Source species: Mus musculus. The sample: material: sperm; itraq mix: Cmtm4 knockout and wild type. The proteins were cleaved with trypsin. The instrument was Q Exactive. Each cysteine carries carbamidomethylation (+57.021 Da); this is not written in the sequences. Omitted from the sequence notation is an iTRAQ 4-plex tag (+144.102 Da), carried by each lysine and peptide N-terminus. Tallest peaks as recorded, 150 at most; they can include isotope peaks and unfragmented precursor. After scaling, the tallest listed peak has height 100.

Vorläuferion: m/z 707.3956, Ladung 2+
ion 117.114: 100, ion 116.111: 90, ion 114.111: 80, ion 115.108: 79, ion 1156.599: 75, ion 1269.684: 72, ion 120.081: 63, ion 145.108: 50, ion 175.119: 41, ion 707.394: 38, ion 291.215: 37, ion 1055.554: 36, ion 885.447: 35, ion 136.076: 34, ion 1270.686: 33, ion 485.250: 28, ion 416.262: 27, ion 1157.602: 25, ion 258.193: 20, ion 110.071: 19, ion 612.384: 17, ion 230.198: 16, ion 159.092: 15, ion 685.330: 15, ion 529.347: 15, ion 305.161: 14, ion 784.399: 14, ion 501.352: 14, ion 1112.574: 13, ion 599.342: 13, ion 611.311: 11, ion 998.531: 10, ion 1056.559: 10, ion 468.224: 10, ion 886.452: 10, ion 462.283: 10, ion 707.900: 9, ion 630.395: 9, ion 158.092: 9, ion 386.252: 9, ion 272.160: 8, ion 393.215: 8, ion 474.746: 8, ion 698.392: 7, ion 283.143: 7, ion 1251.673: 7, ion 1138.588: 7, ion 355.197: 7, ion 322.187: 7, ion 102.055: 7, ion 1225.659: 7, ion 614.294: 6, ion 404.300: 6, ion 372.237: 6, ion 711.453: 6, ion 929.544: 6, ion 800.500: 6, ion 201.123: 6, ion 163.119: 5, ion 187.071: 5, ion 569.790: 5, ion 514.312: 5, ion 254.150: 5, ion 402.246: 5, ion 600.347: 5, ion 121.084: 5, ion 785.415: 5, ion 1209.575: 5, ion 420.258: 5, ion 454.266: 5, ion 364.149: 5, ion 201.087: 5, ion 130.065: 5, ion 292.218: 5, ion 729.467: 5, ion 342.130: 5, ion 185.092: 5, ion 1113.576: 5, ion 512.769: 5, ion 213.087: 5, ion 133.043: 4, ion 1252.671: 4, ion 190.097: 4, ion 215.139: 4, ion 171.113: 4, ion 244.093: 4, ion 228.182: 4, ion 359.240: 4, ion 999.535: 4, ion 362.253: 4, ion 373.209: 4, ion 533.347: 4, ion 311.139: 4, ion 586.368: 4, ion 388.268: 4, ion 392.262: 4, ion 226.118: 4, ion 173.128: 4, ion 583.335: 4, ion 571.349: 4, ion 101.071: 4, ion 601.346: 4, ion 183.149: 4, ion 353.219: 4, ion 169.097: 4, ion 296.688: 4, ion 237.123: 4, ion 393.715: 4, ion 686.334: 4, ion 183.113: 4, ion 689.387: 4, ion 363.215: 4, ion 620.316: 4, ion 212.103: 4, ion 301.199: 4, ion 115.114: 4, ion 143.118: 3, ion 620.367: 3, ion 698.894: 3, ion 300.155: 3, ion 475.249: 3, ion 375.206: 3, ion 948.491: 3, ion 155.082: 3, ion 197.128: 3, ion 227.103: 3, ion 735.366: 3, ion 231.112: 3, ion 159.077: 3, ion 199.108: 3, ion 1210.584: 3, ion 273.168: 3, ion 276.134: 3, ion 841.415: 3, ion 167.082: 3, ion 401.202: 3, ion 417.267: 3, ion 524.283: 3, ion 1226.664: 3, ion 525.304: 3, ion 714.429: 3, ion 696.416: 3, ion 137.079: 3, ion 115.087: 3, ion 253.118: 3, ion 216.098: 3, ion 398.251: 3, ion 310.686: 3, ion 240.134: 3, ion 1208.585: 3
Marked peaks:
102.055	immonium E
114.111	reporter ion
115.108	reporter ion
115.114	reporter ion
116.111	reporter ion
117.114	reporter ion
120.081	immonium F
121.084	immonium F iso1
136.076	immonium Y
137.079	immonium Y iso1
143.118	int GL-CO
145.108	cleaved tag
158.092	y1-NH3
159.077	int TG
171.113	int GL
173.128	int TV-CO
175.119	y1
183.113	int TV-H2O
197.128	int LT-H2O
201.087	int AE
201.123	int TV
215.139	int LT
230.198	a1
254.150	int TGL-H2O
258.193	b1
272.160	int TGL
283.143	int YF-CO
300.155	int VAE
305.161	y2-NH3
311.139	int YF
322.187	y2
359.240	b2
364.149	int AEY
373.209	int TGLT
388.268	a3
398.251	b3-H2O
401.202	int TVAE
416.262	b3
417.267	b3 iso1
468.224	y3-NH3
485.250	y3
501.352	a4
529.347	b4
612.384	b5-H2O
614.294	y4
630.395	b5
685.330	y5
686.334	y5 iso1
698.392	precursor-H2O++
698.894	precursor-H2O++ iso1
707.394	precursor++
707.900	precursor++ iso1
711.453	b6-H2O
729.467	b6
784.399	y6
800.500	b7
885.447	y7
886.452	y7 iso1
929.544	b8
998.531	y8
999.535	y8 iso1
1055.554	y9
1056.559	y9 iso1
1138.588	y10-H2O
1156.599	y10
1157.602	y10 iso1
Ranking: {"LTGLTVAEYFR": "high"}
Mods: only the fixed ones
Elemental formula: C63[13C]3H104N15[15N]O18
Matched intensity: 68%
Protein's organism: Mus musculus
Neutral mass: 1412.777 Da
Order not shown by the fragments: none